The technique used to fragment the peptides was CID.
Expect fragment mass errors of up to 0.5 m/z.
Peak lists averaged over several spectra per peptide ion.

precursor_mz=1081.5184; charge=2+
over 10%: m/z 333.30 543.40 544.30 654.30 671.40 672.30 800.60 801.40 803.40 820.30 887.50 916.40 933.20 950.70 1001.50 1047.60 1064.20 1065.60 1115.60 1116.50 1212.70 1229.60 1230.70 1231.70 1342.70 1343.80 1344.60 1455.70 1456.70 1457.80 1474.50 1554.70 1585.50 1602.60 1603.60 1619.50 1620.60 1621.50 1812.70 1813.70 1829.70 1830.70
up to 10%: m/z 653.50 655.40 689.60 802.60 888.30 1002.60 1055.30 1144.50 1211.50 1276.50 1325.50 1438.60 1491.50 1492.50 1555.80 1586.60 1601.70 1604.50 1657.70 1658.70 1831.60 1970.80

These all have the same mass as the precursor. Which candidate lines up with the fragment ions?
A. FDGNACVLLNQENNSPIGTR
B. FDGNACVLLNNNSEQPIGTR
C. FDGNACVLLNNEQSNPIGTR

B, FDGNACVLLNNNSEQPIGTR.

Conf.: secure
Peak identities: y3+ = 333.30, y5+ = 543.40, y6+ = 671.40, y7+ = 800.60, y8+ = 887.50, y9+ = 1001.50, y10+ = 1115.60, y11+ = 1229.60, y12+ = 1342.70, y13+ = 1455.70, y14+ = 1554.70, y15+ = 1657.70, y18++ = 950.70, b8+ = 820.30, b10+ = 1047.60, b14+ = 1491.50, b15+ = 1619.50, b17+ = 1829.70, y6-H2O+ = 653.50, y6-NH3+ = 654.30, y11-H2O+ = 1211.50, y11-NH3+ = 1212.70, y12-NH3+ = 1325.50, y13-NH3+ = 1438.60, b8-NH3+ = 803.40, b9-NH3+ = 916.40, b11-NH3+ = 1144.50, b14-NH3+ = 1474.50, b15-H2O+ = 1601.70, b15-NH3+ = 1602.60, b17-NH3+ = 1812.70, b19-NH3+ = 1970.80, y5+ M+1 = 544.30, y6-NH3+ M+1 = 655.40, y6+ M+1 = 672.30, y9+ M+1 = 1002.60, y10+ M+1 = 1116.50, y11+ M+1 = 1230.70, y12+ M+1 = 1343.80, y13+ M+1 = 1456.70, b14+ M+1 = 1492.50, y14+ M+1 = 1555.80, b15-NH3+ M+1 = 1603.60, b15+ M+1 = 1620.60, y15+ M+1 = 1658.70, b17-NH3+ M+1 = 1813.70, b17+ M+1 = 1830.70